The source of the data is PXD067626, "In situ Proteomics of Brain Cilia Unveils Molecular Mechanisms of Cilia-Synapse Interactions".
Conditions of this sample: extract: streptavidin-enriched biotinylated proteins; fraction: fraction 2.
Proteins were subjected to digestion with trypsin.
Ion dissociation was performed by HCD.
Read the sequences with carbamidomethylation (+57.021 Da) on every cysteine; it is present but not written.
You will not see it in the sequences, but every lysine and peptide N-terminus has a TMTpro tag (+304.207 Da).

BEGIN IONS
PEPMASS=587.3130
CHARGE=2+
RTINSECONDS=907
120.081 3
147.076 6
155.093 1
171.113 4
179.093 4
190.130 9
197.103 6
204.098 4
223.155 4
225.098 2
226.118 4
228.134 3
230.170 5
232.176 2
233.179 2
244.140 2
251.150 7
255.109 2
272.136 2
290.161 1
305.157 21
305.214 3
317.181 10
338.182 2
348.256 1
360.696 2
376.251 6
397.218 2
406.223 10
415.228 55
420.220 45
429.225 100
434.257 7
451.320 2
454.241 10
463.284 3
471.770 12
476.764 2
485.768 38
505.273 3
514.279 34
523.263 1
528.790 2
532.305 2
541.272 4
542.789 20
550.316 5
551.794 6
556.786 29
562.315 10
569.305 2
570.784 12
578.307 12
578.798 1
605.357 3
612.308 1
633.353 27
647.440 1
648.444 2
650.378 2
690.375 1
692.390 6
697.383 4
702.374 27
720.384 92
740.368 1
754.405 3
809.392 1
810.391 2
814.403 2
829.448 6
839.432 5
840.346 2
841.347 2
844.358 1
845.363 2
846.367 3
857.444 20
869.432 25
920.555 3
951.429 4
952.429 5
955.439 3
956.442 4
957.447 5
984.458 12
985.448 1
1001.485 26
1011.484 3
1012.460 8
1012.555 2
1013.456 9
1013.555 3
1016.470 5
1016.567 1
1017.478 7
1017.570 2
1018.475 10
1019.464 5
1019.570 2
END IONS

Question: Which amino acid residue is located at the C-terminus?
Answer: It is alanine (A).

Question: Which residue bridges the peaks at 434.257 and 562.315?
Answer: The spacing of 128.058 matches glutamine (Q), whose residue mass is 128.059.

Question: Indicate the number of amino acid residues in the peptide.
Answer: Residues: 9.

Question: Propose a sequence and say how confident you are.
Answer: EQASHLGGA - near certain

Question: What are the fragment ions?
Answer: 147.076: y2, 171.113: internal LG, 197.103: internal SH-CO, 204.098: y3, 223.155: internal HL-CO, 225.098: internal SH, 228.134: internal LGG, 251.150: internal HL, 305.214: intact tag, 317.181: y4, 338.182: internal SHL, 420.220: b5-H2O(2+), 429.225: b5(2+), 434.257: b1, 454.241: y5, 476.764: b6-H2O(2+), 485.768: b6(2+), 505.273: b7-H2O(2+), 514.279: b7(2+), 523.263: y6-H2O, 541.272: y6, 542.789: b8(2+), 562.315: b2, 578.307: prec-H2O(2+), 578.798: prec-NH3(2+), 605.357: a3, 612.308: y7, 633.353: b3, 692.390: a4, 702.374: b4-H2O, 720.384: b4, 740.368: y8, 829.448: a5, 839.432: b5-H2O, 857.444: b5

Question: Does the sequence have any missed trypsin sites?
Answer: There are none.

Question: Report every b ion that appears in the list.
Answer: b1, b2, b3, b4, b5, b6, b7 and b8.